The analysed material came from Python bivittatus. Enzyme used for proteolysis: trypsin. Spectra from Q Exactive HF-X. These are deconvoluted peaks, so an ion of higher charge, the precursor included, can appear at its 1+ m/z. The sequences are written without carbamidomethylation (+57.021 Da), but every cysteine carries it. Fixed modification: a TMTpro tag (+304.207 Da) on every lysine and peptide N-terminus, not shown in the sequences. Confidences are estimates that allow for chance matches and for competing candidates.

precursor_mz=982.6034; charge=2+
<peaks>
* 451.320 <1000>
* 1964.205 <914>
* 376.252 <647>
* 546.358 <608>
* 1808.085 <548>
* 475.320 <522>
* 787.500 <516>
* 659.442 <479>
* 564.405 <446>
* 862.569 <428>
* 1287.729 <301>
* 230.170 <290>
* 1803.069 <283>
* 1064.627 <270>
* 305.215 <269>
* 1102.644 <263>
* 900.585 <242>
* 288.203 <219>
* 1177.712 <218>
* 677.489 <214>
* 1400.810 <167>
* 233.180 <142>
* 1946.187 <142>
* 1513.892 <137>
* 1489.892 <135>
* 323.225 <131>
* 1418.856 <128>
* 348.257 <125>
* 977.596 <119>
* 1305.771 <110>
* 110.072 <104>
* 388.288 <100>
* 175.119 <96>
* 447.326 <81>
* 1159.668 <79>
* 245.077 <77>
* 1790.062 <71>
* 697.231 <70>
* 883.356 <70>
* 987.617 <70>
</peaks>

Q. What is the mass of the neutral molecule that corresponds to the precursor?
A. With 1.00728 as the proton mass, (m/z − 1.00728) × 2 = 1963.192 Da.

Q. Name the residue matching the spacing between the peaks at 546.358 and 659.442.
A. The two peaks differ by 113.084; this matches leucine or isoleucine (L/I), residue mass 113.084.

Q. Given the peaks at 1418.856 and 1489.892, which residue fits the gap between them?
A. A difference of 71.036 is observed; it matches alanine (A), residue mass 71.037.

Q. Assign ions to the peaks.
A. y(1) +K 451.320 | y(2) +L 564.405 | y(3) +I 677.489 | y(5) +GQ 862.569 | y(6) +D 977.596 | y(7) +S 1064.627 | y(8) +L 1177.712 | y(9) +Q 1305.771 | y(10) +L 1418.856 | y(11) +A 1489.892 | b(1) +A 376.252 | b(2) +V 475.320 | b(3) +A 546.358 | b(4) +L 659.442 | b(5) +Q 787.500 | b(6) +L 900.585 | b(7) +S 987.617 | b(8) +D 1102.644 | b(9) +G 1159.668 | b(10) +Q 1287.729 | b(11) +I 1400.810 | b(12) +L 1513.892 | a(1) 348.257 | a(2) 447.326 | precursor 1964.205 | cleaved tag 305.215

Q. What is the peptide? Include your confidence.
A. AVALQLSDGQILK
Match probability: 99%

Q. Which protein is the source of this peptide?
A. Elongator complex protein 1 (ELP1, A0A9F2NQY4), residues 563 to 575.

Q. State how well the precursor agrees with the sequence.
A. Calculated m/z 982.6054 implies an error of -2.1 ppm.